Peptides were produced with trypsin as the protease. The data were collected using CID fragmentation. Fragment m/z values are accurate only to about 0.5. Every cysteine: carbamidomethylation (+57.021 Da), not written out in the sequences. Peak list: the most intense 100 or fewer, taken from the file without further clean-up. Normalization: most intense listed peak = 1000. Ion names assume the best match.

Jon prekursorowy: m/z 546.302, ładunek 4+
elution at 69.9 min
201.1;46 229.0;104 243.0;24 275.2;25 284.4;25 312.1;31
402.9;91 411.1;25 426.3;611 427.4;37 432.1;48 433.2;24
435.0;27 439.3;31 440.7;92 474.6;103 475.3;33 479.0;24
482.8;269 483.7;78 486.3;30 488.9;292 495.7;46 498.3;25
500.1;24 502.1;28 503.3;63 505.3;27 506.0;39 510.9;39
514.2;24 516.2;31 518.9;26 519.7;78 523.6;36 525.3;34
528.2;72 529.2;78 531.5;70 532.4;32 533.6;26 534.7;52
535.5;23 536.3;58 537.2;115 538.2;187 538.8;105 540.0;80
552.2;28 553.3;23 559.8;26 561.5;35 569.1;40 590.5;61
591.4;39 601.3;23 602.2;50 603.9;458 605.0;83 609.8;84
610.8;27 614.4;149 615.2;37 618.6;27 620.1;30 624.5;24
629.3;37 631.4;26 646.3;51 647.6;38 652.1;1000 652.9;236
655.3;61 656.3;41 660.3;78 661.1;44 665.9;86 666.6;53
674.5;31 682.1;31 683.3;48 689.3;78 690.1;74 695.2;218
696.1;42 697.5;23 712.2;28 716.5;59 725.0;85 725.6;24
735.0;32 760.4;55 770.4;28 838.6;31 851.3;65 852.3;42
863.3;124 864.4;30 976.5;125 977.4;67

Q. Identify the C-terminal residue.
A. Arginine [R].

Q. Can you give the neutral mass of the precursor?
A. The expression (m/z − 1.00728) × 4 evaluates to 2181.179 Da.

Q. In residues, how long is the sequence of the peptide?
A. Number of residues: 19.

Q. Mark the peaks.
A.
655.3 y5
851.3 y7
426.3 y7 2+
482.8 y8 2+
603.9 y10 2+
402.9 y10 3+
440.7 y11 3+
725.0 y12 2+
614.4 y16 3+
652.1 y17 3+
695.2 y18 3+
229.0 b2
863.3 b8
976.5 b9
488.9 b9 2+
609.8 b11 2+
538.2 y9-H2O 2+
852.3 y7 isotope
864.4 b8 isotope

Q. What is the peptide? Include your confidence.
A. VEIAHIAELIELPVDHVER
Confidence: 0.99
Other possibilities: none close

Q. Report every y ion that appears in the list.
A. y5, y7, y8, y10, y11, y12, y16, y17 and y18.

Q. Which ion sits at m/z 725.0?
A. The annotation at m/z 725.0 is y12 2+, which stands for the last 12 residues (ELIELPVDHVER), charge 2+.

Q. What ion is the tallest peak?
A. That peak, m/z 652.1, is y17 3+: the last 17 residues (IAHIAELIELPVDHVER), charge 3+.

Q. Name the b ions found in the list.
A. b2, b8, b9 and b11.